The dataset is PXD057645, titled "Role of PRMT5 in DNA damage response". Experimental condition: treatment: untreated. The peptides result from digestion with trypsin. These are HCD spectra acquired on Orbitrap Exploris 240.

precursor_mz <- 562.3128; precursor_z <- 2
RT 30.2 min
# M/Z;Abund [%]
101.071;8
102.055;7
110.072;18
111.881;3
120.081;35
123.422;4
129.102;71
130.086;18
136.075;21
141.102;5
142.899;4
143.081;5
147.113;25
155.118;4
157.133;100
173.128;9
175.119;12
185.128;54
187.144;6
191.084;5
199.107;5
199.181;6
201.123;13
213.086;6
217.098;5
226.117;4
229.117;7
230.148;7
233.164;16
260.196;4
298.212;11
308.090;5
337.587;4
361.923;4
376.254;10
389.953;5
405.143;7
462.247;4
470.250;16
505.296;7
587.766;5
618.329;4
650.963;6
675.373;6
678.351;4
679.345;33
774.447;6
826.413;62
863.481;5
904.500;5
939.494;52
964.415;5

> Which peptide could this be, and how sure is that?
AIIFC[Propionamide]ETKK
How sure: very likely, 90%

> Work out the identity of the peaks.
ion	m/z
imm(E)	102.055
imm(F)	120.081
y(1)-H2O	129.102
y(1)-NH3	130.086
y(1)	147.113
a(2)	157.133
b(2)	185.128
internal TK	230.148
b(3)	298.212
y(3)	376.254
internal C[Propionamide]ET	405.143
y(7)^2+	470.250
y(4)	505.296
y(5)	679.345
y(6)	826.413
y(7)	939.494

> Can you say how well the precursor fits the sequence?
The calculated m/z comes out at 562.3126, for an error of +0.3 ppm.

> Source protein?
ATP-dependent RNA helicase DDX50 (DDX50, Q9BQ39), residues 392 to 400.

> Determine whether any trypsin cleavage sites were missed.
1, on the C-terminal side of K8.

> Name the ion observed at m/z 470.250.
The ion y(7)^2+ gives the peak at m/z 470.250; it corresponds to the last 7 residues (IFCETKK), charge 2+.